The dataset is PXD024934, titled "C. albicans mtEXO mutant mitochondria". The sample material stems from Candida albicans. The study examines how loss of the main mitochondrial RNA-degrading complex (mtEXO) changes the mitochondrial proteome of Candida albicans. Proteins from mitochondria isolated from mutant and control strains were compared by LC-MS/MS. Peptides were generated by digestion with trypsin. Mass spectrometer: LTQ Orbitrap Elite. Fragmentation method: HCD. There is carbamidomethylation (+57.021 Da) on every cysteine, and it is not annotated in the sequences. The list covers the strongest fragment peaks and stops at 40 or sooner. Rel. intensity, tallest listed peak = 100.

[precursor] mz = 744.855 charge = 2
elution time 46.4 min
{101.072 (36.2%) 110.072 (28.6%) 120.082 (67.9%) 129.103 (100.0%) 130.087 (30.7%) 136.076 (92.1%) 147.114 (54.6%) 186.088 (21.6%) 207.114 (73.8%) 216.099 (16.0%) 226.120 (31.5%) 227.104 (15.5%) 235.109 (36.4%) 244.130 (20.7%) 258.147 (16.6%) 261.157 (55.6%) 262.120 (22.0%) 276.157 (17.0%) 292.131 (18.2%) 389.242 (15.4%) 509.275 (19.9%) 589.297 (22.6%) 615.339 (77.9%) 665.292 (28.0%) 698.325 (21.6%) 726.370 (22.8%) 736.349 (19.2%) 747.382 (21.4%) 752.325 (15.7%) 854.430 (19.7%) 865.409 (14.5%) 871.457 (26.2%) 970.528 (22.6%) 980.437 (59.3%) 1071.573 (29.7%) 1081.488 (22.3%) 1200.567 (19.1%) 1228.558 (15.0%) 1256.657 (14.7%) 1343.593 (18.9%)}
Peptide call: YRETDSIDTFNK
Certainty: 99%
Other possibilities: nothing close
Chemical formula: C64H97N17O24; Theoretical neutral mass: 1487.6892 Da; Matched intensity: 50%; Backbone bonds with an ion: 7 of 11; From protein: Acyl-coenzyme A oxidase (POX1-3, Q5AJD9); Position in protein: 89-100; Organism: Candida albicans; Residues whose order the peaks leave open: Y1-D5
Marked peaks: 129.103 y1-H2O | 136.076 Imm-Y | 120.082 Imm-F | 980.437 b8 | 261.157 y2 | 147.114 y1 | 130.087 y1-NH3 | 665.292 b5 | 1081.488 b9 | 262.120 int. FN | 244.130 y2-NH3 | 509.275 y4 | 736.349 precursor-NH3^2 | 752.325 b6 | 1228.558 b10 | 865.409 b7